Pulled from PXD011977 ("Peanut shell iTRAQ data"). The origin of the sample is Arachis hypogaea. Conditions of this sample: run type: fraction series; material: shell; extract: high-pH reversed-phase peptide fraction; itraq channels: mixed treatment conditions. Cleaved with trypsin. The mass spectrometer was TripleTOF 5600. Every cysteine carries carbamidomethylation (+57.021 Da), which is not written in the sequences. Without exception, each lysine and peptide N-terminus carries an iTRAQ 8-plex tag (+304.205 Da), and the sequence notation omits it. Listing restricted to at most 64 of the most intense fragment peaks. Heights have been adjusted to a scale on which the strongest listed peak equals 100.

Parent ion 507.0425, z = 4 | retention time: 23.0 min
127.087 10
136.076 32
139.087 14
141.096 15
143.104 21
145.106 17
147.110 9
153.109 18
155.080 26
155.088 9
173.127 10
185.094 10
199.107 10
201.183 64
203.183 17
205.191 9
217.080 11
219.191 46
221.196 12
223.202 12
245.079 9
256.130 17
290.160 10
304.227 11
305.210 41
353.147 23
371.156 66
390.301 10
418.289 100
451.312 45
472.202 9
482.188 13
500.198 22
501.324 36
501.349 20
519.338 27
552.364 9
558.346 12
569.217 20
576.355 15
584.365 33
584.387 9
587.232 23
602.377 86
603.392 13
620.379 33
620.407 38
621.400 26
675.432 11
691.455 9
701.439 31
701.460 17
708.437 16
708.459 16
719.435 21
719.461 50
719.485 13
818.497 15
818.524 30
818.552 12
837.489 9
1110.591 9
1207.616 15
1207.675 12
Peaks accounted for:
| m/z | ion |
|---|---|
| 451.312 | y1 |
| 621.400 | y3 |
| 708.459 | y4 |
| 837.489 | y5 |
| 1110.591 | y8 |
| 1207.675 | y9 |
| 418.289 | b1 |
| 519.338 | b2 |
| 620.379 | b3 |
| 719.461 | b4 |
| 818.524 | b5 |
| 691.455 | y4-NH3 |
| 501.324 | b2-H2O |
| 602.377 | b3-H2O |
| 701.460 | b4-H2O |
| 390.301 | a1 |
| 256.130 | internal PGT |
| 371.156 | internal PGTD |
| 500.198 | internal PGTDE |
| 587.232 | internal PGTDES |
| 305.210 | cleaved tag |
Ranked matches: {"ITTVVPGTDESIGK": "almost certain"}
Modifications: only the fixed ones
Chemical formula: C75[13C]14H153N21[15N]2O29
Calculated monoisotopic mass: 2024.1615 Da
Precursor mass error: -10.2 ppm
Bonds covered: 10 of 13
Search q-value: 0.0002
Measured neutral mass: 2024.141 Da
Order not fixed by the main ion series: G7-D9, I12-G13